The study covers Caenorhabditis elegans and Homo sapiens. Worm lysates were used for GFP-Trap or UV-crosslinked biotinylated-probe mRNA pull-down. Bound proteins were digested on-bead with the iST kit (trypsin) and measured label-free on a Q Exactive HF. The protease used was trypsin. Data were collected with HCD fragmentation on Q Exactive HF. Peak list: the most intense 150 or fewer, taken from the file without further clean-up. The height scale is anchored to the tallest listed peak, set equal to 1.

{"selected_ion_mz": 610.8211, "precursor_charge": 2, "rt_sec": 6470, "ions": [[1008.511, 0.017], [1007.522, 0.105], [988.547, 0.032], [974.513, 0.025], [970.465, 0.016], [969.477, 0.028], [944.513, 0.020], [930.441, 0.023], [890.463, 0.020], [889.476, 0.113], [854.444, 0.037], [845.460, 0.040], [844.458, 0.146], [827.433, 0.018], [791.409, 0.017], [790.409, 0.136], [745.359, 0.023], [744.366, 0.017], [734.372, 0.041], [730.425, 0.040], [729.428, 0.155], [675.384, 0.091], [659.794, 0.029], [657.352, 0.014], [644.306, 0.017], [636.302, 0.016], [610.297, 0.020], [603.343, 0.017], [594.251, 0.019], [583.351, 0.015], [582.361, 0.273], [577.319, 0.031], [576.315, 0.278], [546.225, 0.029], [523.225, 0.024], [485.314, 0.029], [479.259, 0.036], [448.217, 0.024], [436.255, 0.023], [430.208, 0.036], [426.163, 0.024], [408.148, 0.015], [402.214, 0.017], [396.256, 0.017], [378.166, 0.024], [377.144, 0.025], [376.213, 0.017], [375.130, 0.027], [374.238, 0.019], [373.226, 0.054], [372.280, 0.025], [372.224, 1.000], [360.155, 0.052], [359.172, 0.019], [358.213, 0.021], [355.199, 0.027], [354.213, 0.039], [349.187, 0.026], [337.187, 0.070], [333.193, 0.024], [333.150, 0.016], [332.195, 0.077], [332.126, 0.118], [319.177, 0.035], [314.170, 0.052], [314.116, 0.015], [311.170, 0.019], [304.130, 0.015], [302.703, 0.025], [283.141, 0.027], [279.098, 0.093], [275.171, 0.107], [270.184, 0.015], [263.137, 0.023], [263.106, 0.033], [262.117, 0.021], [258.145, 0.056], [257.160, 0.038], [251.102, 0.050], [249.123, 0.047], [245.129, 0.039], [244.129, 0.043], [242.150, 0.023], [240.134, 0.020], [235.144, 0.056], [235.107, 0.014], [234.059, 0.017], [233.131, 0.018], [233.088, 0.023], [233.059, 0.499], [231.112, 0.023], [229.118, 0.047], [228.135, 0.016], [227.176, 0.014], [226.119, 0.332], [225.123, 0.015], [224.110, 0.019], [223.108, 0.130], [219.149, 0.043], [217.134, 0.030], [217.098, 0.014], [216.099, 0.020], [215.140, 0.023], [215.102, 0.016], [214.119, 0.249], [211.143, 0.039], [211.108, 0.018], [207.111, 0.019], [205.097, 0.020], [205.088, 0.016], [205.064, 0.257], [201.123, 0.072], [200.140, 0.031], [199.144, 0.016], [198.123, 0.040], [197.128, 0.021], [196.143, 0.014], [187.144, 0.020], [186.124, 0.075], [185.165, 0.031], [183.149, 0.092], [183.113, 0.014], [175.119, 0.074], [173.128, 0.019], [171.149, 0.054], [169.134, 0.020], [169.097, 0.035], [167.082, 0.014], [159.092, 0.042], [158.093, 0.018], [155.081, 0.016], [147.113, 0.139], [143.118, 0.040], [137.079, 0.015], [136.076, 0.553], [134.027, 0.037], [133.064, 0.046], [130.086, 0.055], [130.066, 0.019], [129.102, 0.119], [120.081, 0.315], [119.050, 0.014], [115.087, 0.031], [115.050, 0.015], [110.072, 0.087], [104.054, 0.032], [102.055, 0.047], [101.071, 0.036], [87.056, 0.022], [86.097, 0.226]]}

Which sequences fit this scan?
GGVYDFPLPQK, 99%

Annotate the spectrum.
86.10: immonium L/I
87.06: a2
101.07: immonium Q
115.05: b2
120.08: immonium F
129.10: y1-H2O
130.09: y1-NH3
136.08: immonium Y
137.08: immonium Y isotope
147.11: y1
183.15: internal PL-CO
186.12: a3
198.12: internal PQ-CO
211.14: internal PL
214.12: b3
217.13: internal FP-CO
226.12: internal PQ
235.14: internal VY-CO
245.13: internal FP
251.10: internal YD-CO
257.16: y2-H2O
258.15: y2-NH3
263.14: internal VY
275.17: y2
279.10: internal YD
354.21: y3-H2O
355.20: y3-NH3
358.21: internal FPL
359.17: b4-H2O
360.16: internal DFP
372.22: y3
373.23: y3 isotope
378.17: internal VYD
426.16: internal YDF
436.26: internal PLPQ
485.31: y4
582.36: y5
729.43: y6
827.43: y7-NH3
844.46: y7
845.46: y7 isotope
1007.52: y8